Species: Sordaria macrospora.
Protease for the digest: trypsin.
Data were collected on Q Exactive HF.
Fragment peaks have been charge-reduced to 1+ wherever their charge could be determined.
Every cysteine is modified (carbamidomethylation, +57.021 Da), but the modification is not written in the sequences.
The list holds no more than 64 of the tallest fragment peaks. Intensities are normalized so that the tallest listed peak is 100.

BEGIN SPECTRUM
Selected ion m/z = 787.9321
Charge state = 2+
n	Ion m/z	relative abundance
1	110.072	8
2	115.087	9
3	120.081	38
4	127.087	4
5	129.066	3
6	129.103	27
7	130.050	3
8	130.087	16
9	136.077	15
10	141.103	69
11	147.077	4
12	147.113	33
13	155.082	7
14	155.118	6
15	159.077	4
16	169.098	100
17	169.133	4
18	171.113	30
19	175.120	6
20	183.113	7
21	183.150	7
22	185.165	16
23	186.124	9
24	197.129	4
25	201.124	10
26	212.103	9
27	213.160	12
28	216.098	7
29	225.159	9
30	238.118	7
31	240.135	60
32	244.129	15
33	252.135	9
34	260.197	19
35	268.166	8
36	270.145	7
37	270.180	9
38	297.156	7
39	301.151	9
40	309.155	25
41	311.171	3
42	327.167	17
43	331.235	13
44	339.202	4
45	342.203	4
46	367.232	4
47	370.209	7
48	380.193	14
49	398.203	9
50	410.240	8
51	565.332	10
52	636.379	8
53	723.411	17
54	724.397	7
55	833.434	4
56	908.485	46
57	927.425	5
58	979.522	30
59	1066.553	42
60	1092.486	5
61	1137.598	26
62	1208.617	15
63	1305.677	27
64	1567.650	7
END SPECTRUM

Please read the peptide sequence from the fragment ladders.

The neutral mass is 1573.850 Da for the 2+ precursor at m/z 787.9321.

From the C-terminus, the y series, with water plus one proton (19.018) as its origin:
y1 147.113: +128.095 = K
y2 260.197: +113.084 = L/I
y3 331.235: +71.038 = A
y5 565.332: +234.097 = a gap consistent with A + Y, or F + S, or H + P
y6 636.379: +71.047 = A
y7 723.411: +87.032 = S
y9 908.485: +185.074 = a gap consistent with A + N, or G + Q
y10 979.522: +71.037 = A
y11 1066.553: +87.031 = S
y12 1137.598: +71.045 = A
y13 1208.617: +71.019 = A
y14 1305.677: +97.060 = P
The last y ion falls 269.18 short of MH+, which corresponds to a gap consistent with L/I + R

b series | from N-terminus | start H+ (1.007):
b2 171.113: +170.106 = a gap consistent with A + V, or G + L/I
b3 270.180: +99.067 = V
b4 367.232: +97.052 = P
b ion 724.397: +357.165 = a stretch of undetermined residues

b 724.397 plus y 908.485 differs from the neutral mass plus two protons by 57.02 = G
b 724.397 plus y 723.411 differs from the neutral mass plus two protons by 128.06 = Q

Combined: <170.106>VPAASAGQSA<234.097>ALK. These steps give only the mass of each gap. Leu and Ile weigh the same, so both are written L.

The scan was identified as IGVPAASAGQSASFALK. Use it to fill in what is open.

IG weighs 170.106, for the gap of 170.106.
SF weighs 234.100, for the gap of 234.097.
Peptide mass: 1573.846 Da (calculated).

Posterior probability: 0.99
Fragment ions:
120.081  F immonium
129.103  y1-H2O+
130.087  y1-NH3+
147.113  y1+
171.113  b2+
216.098  internal-SAG
240.135  internal-PAA
260.197  y2+
268.166  internal-VPA
270.180  b3+
301.151  internal-AASA
327.167  internal-PAAS
331.235  y3+
339.202  internal-VPAA
367.232  b4+
398.203  internal-PAASA
565.332  y5+
636.379  y6+
723.411  y7+
724.397  b9+
908.485  y9+
979.522  y10+
1066.553  y11+
1137.598  y12+
1208.617  y13+
1305.677  y14+